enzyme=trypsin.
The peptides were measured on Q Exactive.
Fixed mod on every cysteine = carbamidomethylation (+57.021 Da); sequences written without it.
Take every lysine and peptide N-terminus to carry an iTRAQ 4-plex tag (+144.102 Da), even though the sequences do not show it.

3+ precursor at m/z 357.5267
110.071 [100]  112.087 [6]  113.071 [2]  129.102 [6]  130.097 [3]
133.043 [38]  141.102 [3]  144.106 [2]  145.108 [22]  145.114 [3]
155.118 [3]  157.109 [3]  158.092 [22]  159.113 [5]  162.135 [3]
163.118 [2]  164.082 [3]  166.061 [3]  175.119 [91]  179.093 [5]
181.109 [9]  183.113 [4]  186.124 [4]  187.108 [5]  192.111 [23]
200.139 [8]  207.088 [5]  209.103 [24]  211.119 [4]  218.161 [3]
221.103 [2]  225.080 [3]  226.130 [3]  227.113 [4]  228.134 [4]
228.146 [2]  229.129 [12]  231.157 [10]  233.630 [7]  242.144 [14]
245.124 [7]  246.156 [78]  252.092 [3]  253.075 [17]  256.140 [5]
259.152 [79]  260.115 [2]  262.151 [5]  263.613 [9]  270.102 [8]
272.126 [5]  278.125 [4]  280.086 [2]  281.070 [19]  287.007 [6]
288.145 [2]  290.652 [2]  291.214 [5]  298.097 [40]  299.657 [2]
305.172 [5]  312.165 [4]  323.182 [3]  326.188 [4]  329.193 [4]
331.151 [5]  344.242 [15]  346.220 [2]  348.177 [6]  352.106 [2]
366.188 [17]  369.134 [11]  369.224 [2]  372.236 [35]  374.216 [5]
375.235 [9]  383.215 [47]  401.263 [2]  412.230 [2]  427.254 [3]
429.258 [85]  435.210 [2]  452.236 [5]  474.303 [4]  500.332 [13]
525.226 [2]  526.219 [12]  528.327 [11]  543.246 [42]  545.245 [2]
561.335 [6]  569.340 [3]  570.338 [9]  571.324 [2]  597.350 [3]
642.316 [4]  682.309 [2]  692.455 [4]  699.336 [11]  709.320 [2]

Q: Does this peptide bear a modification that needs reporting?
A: No, none.

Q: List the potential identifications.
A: NLGVCHAR, 0.99

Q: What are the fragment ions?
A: 110.071 (imm H) | 112.087 (imm R-17) | 133.043 (imm C(cam)) | 145.108 (whole tag) | 157.109 (y1-18) | 158.092 (y1-17) | 175.119 (y1) | 181.109 (internal HA-28) | 192.111 (y3^2+) | 209.103 (internal HA) | 228.146 (y2-18) | 229.129 (y2-17) | 231.157 (a1) | 246.156 (y2) | 259.152 (b1) | 263.613 (y4-17^2+) | 270.102 (internal CH-28) | 272.126 (y4^2+) | 298.097 (internal CH) | 344.242 (a2) | 366.188 (y3-17) | 369.134 (internal CHA) | 372.236 (b2) | 383.215 (y3) | 401.263 (a3) | 412.230 (b3-17) | 429.258 (b3) | 500.332 (a4) | 526.219 (y4-17) | 528.327 (b4) | 543.246 (y4) | 642.316 (y5) | 682.309 (y6-17) | 699.336 (y6)

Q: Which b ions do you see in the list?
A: b1, b2, b3 and b4.

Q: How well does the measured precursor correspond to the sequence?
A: m/z (calc) = 357.5264; error = +0.9 ppm.

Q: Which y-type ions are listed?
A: y1, y2, y3, y4, y5 and y6.